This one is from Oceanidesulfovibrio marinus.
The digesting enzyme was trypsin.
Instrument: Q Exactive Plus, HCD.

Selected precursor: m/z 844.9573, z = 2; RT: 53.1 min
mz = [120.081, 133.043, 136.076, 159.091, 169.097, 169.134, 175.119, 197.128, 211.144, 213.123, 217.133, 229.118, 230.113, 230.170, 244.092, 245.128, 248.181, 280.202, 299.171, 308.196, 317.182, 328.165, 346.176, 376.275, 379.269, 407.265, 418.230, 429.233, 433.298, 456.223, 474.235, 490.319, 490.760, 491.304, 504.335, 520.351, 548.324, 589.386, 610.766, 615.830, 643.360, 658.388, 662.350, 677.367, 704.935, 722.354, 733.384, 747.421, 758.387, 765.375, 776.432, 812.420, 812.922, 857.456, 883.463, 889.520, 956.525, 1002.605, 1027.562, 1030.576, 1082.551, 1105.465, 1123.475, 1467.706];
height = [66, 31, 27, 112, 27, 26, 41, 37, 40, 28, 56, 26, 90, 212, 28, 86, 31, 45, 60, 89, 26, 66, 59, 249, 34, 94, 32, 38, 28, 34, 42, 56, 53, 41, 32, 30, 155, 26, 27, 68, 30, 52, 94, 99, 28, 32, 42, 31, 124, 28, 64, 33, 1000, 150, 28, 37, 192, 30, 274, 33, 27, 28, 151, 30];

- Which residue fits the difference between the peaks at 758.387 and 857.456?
  That is a gap of 99.069, so it matches valine (V) (residue mass 99.068).

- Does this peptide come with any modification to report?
  Yes. Modification list: a TMT 6/10/11-plex tag on the N-terminus.

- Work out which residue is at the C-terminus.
  It is leucine or isoleucine (L/I).

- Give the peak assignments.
  317.182 y3 +QGL | 418.230 y4 +T | 662.350 y6 +PF | 733.384 y7 +A | 643.360 b4 | 758.387 b5 +D | 857.456 b6 +V | 956.525 b7 +V | 1027.562 b8 +A | 299.171 y3-H2O | 328.165 internal PFT-H2O | 346.176 internal PFT | 474.235 internal PFTQ | 120.081 Imm-F | 230.170 tag ion

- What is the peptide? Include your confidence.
    (tmt)-EQGVDVVAPFTQGL (very strong, 99%)

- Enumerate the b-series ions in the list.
  b4, b5, b6, b7 and b8.

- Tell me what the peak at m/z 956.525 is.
  The peak at m/z 956.525 is b7: the first 7 residues (EQGVDVV), charge 1+.

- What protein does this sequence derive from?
  Tripartite tricarboxylate transporter substrate binding protein (DQK91_20505, A0A6P1ZAL9), residues 239 to 252.

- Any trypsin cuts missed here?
  Missed cleavages: none.